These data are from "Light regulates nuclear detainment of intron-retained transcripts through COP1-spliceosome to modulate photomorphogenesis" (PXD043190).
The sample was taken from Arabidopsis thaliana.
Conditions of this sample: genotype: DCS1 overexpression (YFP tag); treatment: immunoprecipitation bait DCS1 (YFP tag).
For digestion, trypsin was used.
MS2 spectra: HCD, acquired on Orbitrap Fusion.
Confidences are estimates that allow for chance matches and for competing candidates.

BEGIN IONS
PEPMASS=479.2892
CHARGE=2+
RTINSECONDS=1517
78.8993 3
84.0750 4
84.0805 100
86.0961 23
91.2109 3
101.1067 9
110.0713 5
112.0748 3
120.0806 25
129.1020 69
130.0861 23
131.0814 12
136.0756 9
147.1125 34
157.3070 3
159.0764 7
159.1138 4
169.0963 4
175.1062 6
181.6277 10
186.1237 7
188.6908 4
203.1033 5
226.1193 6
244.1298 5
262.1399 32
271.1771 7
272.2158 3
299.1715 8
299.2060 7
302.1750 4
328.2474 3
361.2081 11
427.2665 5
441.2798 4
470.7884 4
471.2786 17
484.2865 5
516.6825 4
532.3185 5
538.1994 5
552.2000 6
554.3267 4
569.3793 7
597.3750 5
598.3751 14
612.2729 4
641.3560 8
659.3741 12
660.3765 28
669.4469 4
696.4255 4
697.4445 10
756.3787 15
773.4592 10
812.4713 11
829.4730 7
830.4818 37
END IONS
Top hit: KGIGAGIVDK (confidence 0.99)
Modified residues: none
Chemical formula: C42H76N12O13
Mass error: -1.7 ppm
Share of listed intensity explained: 55%
Cleavages seen: 8 of 9
Interpreted peaks: immonium K-NH3 84.0805, immonium L/I 86.0961, a1 101.1067, y1-H2O 129.1020, y1-NH3 130.0861, y1 147.1125, b2-NH3 169.0963, b2 186.1237, y2-H2O 244.1298, y2 262.1399, internal-GIGA 299.1715, b3 299.2060, y3 361.2081, b5 427.2665, b6 484.2865, a7 569.3793, b7 597.3750, y7-H2O 641.3560, y7 659.3741, y9 829.4730